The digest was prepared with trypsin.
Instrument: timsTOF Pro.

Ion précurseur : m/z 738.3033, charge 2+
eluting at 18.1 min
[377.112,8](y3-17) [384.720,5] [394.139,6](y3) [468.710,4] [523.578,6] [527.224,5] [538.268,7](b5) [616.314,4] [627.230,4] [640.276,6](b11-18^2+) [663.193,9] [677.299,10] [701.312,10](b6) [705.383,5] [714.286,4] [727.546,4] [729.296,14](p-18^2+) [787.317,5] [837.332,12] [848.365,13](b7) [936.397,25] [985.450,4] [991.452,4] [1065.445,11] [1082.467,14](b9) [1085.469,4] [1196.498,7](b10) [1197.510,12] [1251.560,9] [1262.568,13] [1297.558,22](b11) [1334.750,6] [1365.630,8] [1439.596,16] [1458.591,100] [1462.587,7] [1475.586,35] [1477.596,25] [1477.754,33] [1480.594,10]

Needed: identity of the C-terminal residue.
Cysteine, written C.

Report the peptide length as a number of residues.
Peptide length = 12 residues.

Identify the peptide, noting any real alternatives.
ELAHSYM[Oxidation]SFNTC[Carbamidomethyl] (firm)